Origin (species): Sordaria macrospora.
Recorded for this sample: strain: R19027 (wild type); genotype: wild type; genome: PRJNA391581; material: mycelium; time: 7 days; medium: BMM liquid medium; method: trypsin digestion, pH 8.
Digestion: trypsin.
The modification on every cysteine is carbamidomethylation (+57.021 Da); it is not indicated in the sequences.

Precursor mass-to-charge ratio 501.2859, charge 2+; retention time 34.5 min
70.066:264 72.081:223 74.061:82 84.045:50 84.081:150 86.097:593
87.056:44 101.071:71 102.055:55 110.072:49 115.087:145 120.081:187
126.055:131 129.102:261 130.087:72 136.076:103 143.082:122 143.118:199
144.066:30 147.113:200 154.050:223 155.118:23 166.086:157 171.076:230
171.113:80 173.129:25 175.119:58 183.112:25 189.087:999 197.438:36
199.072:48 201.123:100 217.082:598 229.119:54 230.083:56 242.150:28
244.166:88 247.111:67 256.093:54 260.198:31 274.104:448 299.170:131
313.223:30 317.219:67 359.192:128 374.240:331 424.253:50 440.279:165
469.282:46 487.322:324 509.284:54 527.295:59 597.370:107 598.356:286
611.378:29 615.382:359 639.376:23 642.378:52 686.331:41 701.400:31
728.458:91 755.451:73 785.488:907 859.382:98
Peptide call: SEGIQIGGIK
Confidence: 0.99
Also possible: none close
Calculated mass: 1000.5553 Da
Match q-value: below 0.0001
Order not fixed by the main ion series: S1-E2
Fragment matches:
  84.05 imm(E-18)
  84.08 imm(K-17)
  86.10 imm(L/I)
  101.07 imm(Q)
  102.06 imm(E)
  129.10 y1-18
  130.09 y1-17
  143.12 internal GI-28
  147.11 y1
  171.11 internal GI
  189.09 a2
  199.07 b2-18
  217.08 b2
  242.15 internal IQ
  244.17 y5(2+)
  256.09 b3-18
  260.20 y2
  274.10 b3
  299.17 internal GIQ
  317.22 y3
  374.24 y4
  487.32 y5
  598.36 y6-17
  615.38 y6
  785.49 y8